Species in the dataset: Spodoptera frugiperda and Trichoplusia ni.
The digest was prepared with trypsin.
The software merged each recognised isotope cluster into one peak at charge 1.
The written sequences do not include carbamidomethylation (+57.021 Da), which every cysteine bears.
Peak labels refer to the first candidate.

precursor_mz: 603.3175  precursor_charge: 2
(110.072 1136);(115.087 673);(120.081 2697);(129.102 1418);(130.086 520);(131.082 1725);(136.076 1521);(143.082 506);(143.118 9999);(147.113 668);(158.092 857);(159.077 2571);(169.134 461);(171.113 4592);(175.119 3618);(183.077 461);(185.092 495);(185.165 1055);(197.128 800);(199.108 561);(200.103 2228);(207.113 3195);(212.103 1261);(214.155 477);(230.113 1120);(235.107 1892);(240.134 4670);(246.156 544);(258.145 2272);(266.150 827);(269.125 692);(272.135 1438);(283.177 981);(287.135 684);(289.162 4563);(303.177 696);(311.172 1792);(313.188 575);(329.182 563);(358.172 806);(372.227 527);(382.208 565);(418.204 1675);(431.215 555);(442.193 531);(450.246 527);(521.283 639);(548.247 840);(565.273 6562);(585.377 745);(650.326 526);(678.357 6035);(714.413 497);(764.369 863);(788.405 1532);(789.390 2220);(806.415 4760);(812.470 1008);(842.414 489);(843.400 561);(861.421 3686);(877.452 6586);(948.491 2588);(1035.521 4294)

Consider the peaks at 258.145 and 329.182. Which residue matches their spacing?
Taking the difference yields 71.037, in agreement with alanine (A), residue mass 71.037.

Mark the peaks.
| m/z | ion |
|---|---|
| 143.118 | a2 |
| 877.452 | y7 |
| 565.273 | y4 |
| 678.357 | y5 |
| 806.415 | y6 |
| 240.134 | b3-H2O |
| 171.113 | b2 |
| 289.162 | y2 |
| 1035.521 | y9 |
| 175.119 | y1 |
| 120.081 | imm. F |
| 948.491 | y8 |
| 159.077 | internal SA |
| 258.145 | b3 |
| 200.103 | internal AQ |
| 789.390 | y6-NH3 |
| 311.172 | b4-H2O |
| 131.082 | internal SA-CO |
| 418.204 | y3 |
| 788.405 | y6-H2O |
| 272.135 | y2-NH3 |
| 212.103 | internal SAA-H2O |
| 230.113 | internal SAA |
| 158.092 | y1-NH3 |
| 548.247 | y4-NH3 |
| 358.172 | internal SAAQ |
| 115.087 | internal AA-CO |
| 313.188 | internal AQI |
| 382.208 | b5-H2O |
| 329.182 | b4 |
| 143.082 | internal AA |

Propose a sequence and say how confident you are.
- GLSAAQIFENR: 99%